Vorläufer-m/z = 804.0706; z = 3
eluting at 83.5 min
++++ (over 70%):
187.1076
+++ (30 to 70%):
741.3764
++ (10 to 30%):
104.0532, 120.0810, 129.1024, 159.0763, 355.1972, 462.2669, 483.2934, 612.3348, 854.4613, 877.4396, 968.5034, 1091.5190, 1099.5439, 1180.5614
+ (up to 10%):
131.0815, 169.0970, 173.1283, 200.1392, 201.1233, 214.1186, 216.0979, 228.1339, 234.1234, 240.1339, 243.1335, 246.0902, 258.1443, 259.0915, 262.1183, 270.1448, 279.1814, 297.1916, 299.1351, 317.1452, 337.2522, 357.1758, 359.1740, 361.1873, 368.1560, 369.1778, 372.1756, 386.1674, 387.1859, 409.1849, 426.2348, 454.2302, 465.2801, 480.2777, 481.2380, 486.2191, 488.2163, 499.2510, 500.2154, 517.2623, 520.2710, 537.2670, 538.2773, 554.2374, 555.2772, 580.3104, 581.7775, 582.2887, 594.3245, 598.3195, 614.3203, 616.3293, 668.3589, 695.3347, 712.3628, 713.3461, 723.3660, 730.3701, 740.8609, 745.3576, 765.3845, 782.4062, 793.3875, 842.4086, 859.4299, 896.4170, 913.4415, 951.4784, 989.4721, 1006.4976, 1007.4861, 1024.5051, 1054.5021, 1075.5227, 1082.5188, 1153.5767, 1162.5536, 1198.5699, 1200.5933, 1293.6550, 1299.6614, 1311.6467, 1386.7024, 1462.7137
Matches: {"SAGTSLVNFFSSLMNLEEKPAPA": "99%"}
Cleavages seen: 19 of 22 | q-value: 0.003 | Species: Mus musculus | Observed mass: 2409.190 Da
Assigned peaks: {"y2": 187.1076, "y3": 258.1443, "y4": 355.1972, "y5": 483.2934, "y6": 612.3348, "y7": 741.3764, "y8": 854.4613, "y9": 968.5034, "y10": 1099.5439, "y12": 1299.6614, "y13": 1386.7024, "b2": 159.0763, "b3": 216.0979, "b4": 317.1452, "b6": 517.2623, "b7": 616.3293, "b8": 730.3701, "b9": 877.4396, "b10": 1024.5051, "b12": 1198.5699, "b13": 1311.6467, "y2-18": 169.0970, "y3-18": 240.1339, "y6-18": 594.3245, "y7-18": 723.3660, "y9-17": 951.4784, "y10-17": 1082.5188, "y22-17^2+": 1153.5767, "b4-18": 299.1351, "b5-18": 386.1674, "b6-18": 499.2510, "b7-18": 598.3195, "b8-18": 712.3628, "b8-17": 713.3461, "b9-18": 859.4299, "b10-18": 1006.4976, "b10-17": 1007.4861, "b12-18": 1180.5614, "b13-18": 1293.6550, "a2": 131.0815, "internal-SL-28": 173.1283, "internal-NL-28": 200.1392, "internal-SL": 201.1233, "internal-VN": 214.1186, "internal-NL": 228.1339, "internal-NF-28": 234.1234, "internal-LE": 243.1335, "internal-MN": 246.0902, "internal-EE": 259.0915, "internal-NF": 262.1183, "internal-KPA": 297.1916, "internal-NLE": 357.1758, "internal-LMN": 359.1740, "internal-VNF": 361.1873, "internal-EEK-18": 369.1778, "internal-LEE": 372.1756, "internal-EEK": 387.1859, "internal-NFF": 409.1849, "internal-EKPA": 426.2348, "internal-NLEE": 486.2191, "internal-MNLE": 488.2163, "imm(M)": 104.0532, "imm(F)": 120.0810}

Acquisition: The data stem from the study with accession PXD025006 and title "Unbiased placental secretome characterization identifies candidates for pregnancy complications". Organism(s): Mus musculus. Conditioned medium separated by SDS-PAGE with in-gel trypsin digestion; cells and plasma extracted with acetonitrile (plasma also SPE), reduced, alkylated and trypsin-digested; nano LC-MS/MS on Q Exactive Orbitrap. Protein cleavage by trypsin. Measurements were performed with Q Exactive as the instrument.